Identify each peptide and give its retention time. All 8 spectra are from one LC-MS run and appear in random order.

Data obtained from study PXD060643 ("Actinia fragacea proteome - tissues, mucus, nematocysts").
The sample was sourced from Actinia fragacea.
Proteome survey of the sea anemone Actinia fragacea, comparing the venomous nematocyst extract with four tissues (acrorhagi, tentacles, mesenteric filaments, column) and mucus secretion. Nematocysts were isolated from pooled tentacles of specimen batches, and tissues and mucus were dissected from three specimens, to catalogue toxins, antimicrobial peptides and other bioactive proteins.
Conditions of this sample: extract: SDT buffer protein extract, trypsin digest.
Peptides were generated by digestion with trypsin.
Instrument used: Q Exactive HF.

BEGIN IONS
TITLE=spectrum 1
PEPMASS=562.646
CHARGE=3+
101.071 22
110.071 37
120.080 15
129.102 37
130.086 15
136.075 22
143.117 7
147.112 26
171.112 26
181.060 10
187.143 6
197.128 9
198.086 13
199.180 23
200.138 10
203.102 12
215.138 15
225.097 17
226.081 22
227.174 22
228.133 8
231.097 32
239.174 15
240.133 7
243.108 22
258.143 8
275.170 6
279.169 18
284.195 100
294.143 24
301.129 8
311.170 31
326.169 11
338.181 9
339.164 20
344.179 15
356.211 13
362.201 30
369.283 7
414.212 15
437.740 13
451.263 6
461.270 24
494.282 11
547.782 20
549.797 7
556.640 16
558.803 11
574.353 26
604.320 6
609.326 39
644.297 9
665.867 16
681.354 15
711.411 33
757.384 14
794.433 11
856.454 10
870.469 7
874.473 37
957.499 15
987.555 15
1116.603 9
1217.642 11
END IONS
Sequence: QNILTEIYHIVSQK
Certainty: 99%
Peak identities: 101.071 a1 | 110.071 imm H | 129.102 y1-H2O | 130.086 y1-NH3 | 136.075 imm Y | 147.112 y1 | 187.143 internal LT-CO | 197.128 internal LT-H2O | 199.180 internal IL-CO | 200.138 internal NI-CO | 203.102 internal TE-CO | 215.138 internal LT | 225.097 b2-H2O | 226.081 b2-NH3 | 227.174 internal IL | 228.133 internal NI | 231.097 internal TE | 243.108 b2 | 258.143 y2-NH3 | 275.170 y2 | 279.169 y5-NH3++ | 301.129 internal YH | 326.169 internal LTE-H2O | 338.181 b3-H2O | 339.164 b3-NH3 | 344.179 internal LTE | 356.211 y6++ | 362.201 y3 | 414.212 internal IYH | 437.740 y7++ | 451.263 b4-H2O | 461.270 y4 | 494.282 y8++ | 547.782 b9-H2O++ | 549.797 y9-H2O++ | 556.640 p-H2O+++ | 558.803 y9++ | 574.353 y5 | 604.320 b10-H2O++ | 609.326 y10++ | 665.867 y11++ | 681.354 b6-H2O | 711.411 y6 | 794.433 b7-H2O | 874.473 y7 | 957.499 b8-H2O | 987.555 y8 | 1116.603 y9 | 1217.642 y10
RT (min): 74.4

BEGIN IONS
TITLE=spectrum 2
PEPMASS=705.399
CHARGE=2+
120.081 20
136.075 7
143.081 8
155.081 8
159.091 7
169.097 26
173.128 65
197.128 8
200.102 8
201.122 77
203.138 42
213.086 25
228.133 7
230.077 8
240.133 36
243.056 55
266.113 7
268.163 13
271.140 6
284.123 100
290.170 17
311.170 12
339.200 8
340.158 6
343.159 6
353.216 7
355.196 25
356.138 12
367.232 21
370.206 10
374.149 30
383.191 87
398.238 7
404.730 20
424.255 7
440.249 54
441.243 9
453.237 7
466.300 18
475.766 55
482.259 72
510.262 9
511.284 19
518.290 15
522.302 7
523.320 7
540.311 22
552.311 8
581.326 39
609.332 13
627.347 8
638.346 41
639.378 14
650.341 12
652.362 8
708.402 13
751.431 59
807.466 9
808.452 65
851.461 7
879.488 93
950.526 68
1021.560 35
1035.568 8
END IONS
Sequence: DPAVVVGLGAAAVSLA
Certainty: 90%
Peak identities: 143.081 internal AA | 169.097 internal PA | 173.128 internal SL-CO | 200.102 internal GAA | 201.122 internal SL | 203.138 y2 | 213.086 b2 | 228.133 internal GLG | 266.113 b3-H2O | 268.163 internal PAV | 271.140 internal GAAA | 284.123 b3 | 290.170 y3 | 355.196 a4 | 367.232 internal PAVV | 383.191 b4 | 466.300 internal PAVVV | 482.259 b5 | 523.320 internal PAVVVG | 581.326 b6 | 638.346 b7 | 751.431 b8 | 808.452 b9 | 879.488 b10 | 950.526 b11 | 1021.560 b12
RT (min): 76.5

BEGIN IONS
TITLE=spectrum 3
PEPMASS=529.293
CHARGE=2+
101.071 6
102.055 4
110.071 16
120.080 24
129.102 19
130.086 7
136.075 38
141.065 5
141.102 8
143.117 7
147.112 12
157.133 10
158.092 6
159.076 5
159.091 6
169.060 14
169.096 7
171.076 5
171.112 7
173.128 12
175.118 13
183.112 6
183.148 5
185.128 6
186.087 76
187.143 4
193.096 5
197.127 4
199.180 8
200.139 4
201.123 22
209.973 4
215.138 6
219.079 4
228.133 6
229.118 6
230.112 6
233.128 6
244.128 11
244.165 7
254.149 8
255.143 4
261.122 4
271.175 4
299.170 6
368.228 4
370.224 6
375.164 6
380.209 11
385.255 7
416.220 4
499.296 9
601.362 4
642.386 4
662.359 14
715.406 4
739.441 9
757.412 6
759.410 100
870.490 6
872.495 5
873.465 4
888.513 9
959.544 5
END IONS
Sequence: ANIPYNPIR
Certainty: 99%
Peak identities: 136.075 imm Y | 158.092 a2 | 169.060 b2-NH3 | 175.118 y1 | 186.087 b2 | 200.139 internal NI-CO | 228.133 internal NI | 233.128 internal PY-CO | 261.122 internal PY | 271.175 a3 | 299.170 b3 | 368.228 y3-NH3 | 375.164 internal PYN | 380.209 y6++ | 385.255 y3 | 499.296 y4 | 662.359 y5 | 759.410 y6 | 872.495 y7
RT (min): 35.9

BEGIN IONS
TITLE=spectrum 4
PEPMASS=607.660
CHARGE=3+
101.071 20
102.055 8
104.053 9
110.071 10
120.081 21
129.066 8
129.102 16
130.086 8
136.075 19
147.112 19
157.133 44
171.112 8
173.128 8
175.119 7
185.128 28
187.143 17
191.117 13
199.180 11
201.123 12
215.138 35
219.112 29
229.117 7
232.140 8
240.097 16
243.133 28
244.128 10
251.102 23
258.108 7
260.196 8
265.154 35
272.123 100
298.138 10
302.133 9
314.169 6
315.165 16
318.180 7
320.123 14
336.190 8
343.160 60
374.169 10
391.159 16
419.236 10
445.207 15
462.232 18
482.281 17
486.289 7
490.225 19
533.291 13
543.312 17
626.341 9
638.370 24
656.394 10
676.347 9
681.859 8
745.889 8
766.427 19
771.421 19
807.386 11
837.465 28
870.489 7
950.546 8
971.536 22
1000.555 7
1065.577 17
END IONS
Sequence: ALEQQSVDIAQGVHLGR
Certainty: 99%
Peak identities: 101.071 imm Q | 102.055 imm E | 110.071 imm H | 157.133 a2 | 175.119 y1 | 185.128 b2 | 232.140 y2 | 302.133 internal SVD | 314.169 b3 | 315.165 internal QSV | 419.236 y8++ | 482.281 y4 | 533.291 y10++ | 626.341 y12++ | 638.370 y6 | 681.859 y13-NH3++ | 745.889 y14-NH3++ | 766.427 y7 | 837.465 y8 | 950.546 y9 | 1065.577 y10
RT (min): 42.6

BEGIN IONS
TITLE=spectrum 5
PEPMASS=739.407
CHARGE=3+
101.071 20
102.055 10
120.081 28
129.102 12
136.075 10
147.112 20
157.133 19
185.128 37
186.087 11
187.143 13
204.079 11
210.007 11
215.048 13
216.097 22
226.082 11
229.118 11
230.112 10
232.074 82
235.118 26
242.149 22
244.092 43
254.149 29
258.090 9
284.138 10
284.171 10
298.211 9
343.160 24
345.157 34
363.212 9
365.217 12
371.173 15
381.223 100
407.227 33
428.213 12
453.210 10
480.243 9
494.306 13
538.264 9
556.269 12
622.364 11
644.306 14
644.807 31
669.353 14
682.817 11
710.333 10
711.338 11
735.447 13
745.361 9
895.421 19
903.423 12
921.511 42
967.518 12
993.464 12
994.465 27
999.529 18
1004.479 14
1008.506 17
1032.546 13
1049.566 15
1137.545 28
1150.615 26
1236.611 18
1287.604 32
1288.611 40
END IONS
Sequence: LAIQNELANVTQGEIQIPHK
Certainty: 99%
Peak identities: 101.071 imm Q | 102.055 imm E | 129.102 y1-H2O | 147.112 y1 | 157.133 a2 | 185.128 b2 | 284.171 y2 | 298.211 b3 | 363.212 y3-H2O | 381.223 y3 | 428.213 internal NELA | 494.306 y4 | 622.364 y5 | 669.353 b6 | 735.447 y6 | 921.511 y8 | 967.518 b9 | 1032.546 y9-NH3 | 1049.566 y9 | 1150.615 y10
RT (min): 59.5

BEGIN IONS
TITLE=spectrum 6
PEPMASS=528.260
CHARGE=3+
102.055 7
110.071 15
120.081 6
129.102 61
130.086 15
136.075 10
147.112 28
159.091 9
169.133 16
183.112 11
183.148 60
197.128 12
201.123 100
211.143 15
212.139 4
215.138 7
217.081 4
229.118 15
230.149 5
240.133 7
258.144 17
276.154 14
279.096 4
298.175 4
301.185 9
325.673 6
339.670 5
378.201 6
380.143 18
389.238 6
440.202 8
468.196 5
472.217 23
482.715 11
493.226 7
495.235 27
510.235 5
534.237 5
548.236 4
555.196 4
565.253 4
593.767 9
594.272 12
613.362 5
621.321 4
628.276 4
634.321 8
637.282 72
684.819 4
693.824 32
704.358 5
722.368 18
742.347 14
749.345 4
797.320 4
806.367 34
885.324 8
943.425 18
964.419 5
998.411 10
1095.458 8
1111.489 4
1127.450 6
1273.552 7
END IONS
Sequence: VPISGWHGDNMLEK
Certainty: 99%
Peak identities: 102.055 imm E | 110.071 imm H | 129.102 y1-H2O | 130.086 y1-NH3 | 147.112 y1 | 159.091 imm W | 169.133 a2 | 183.112 internal IS-H2O | 183.148 internal PI-CO | 197.128 b2 | 201.123 internal IS | 211.143 internal PI | 258.144 y2-H2O | 276.154 y2 | 298.175 internal PIS | 389.238 y3 | 468.196 internal SGWH | 472.217 y8++ | 495.235 y13+++ | 565.253 y9++ | 593.767 y10++ | 594.272 y10++ M+1 | 628.276 y11-H2O++ | 634.321 y5 | 637.282 y11++ | 684.819 y12-H2O++ | 693.824 y12++ | 742.347 y13++ | 749.345 y6 | 806.367 y7 | 943.425 y8 | 1111.489 y9-H2O | 1273.552 y11
RT (min): 38.2

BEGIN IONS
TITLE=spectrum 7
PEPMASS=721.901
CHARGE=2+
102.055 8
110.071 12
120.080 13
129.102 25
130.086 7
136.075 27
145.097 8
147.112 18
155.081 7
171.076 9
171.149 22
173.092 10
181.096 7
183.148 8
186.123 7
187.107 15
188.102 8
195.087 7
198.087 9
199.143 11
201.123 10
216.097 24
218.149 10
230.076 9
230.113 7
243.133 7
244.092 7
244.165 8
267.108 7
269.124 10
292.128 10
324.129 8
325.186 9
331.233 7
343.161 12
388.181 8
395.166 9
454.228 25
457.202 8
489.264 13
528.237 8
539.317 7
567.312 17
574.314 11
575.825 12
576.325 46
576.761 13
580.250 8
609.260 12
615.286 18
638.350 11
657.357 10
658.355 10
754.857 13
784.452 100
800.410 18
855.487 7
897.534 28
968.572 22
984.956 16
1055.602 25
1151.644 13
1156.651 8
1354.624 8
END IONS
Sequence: ATNTSALPINEIAK
Certainty: 90%
Peak identities: 102.055 imm E | 129.102 y1-H2O | 130.086 y1-NH3 | 145.097 a2 | 147.112 y1 | 155.081 b2-H2O | 173.092 b2 | 201.123 y2-NH3 | 218.149 y2 | 269.124 b3-H2O | 325.186 internal PIN | 331.233 y3 | 388.181 b4 | 454.228 internal PINE | 457.202 b5-H2O | 528.237 b6-H2O | 567.312 internal PINEI | 574.314 y5 | 638.350 internal PINEIA | 784.452 y7 | 897.534 y8 | 968.572 y9 | 1055.602 y10 | 1156.651 y11
RT (min): 41.1

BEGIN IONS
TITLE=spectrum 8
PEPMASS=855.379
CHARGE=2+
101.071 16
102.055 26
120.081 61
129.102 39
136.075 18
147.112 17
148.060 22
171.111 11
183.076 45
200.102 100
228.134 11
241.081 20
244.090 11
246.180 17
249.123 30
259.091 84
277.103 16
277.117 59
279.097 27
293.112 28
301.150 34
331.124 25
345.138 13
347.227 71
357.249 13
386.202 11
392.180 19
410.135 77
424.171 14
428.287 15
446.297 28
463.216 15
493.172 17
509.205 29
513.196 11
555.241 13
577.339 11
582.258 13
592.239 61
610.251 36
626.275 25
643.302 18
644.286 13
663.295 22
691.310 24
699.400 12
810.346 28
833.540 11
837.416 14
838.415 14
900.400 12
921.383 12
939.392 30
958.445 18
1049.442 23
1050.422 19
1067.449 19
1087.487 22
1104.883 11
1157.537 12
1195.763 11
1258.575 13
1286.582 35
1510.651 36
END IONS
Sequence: AQTDNLQEKEEFEE
Certainty: 99%
Peak identities: 101.071 imm Q | 102.055 imm E | 120.081 imm F | 148.060 y1 | 183.076 b2-NH3 | 200.102 b2 | 228.134 internal NL | 249.123 internal EF-CO | 259.091 y2-H2O | 277.103 y2 | 277.117 internal EF | 301.150 b3 | 331.124 internal TDN | 345.138 internal QTD | 386.202 internal QEK | 424.171 y3 | 513.196 b5-NH3 | 582.258 y9-NH3++ | 626.275 b6-NH3 | 643.302 b6 | 810.346 y6 | 900.400 b8 | 921.383 y7-H2O | 939.392 y7 | 1049.442 y8-H2O | 1050.422 y8-NH3 | 1067.449 y8 | 1157.537 b10 | 1286.582 b11 | 1510.651 y12
RT (min): 29.7